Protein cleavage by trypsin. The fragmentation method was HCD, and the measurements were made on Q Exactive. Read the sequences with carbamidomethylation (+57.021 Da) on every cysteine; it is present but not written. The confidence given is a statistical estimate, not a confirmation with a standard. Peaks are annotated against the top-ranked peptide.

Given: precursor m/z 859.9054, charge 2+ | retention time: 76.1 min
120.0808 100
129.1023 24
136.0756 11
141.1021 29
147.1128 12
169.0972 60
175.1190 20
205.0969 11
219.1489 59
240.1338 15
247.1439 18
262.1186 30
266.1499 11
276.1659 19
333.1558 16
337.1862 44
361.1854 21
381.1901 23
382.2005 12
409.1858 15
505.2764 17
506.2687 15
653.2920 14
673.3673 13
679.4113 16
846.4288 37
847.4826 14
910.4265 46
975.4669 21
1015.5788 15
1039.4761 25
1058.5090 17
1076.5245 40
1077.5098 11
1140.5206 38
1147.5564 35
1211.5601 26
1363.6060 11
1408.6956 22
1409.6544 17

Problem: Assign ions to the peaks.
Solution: y1 +R (175.1190) | y2 +T (276.1659) | y5 +M(ox)TE (653.2920) | y8 +GTV (910.4265) | y9 +E (1039.4761) | y10 +T (1140.5206) | y11 +A (1211.5601) | b2 +VF (247.1439) | b4 +GG (361.1854) | y8-CH4SO (846.4288) | y9-CH4SO (975.4669) | y10-CH4SO (1076.5245) | y11-CH4SO (1147.5564) | a2 (219.1489) | int. FGG (262.1186) | int. GGFA (333.1558) | int. FGGF (409.1858) | immonium F (120.0808)

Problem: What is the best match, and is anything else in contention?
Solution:
1. VFGGFATEGTVM(ox)TETR (99%)

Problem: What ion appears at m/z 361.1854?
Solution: m/z 361.1854, ion b4, the first 4 residues (VFGG), charge 1+.

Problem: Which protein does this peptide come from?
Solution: SOUL heme-binding protein (D9Q98_000698, A0A9D4Z261), residues 167 to 182.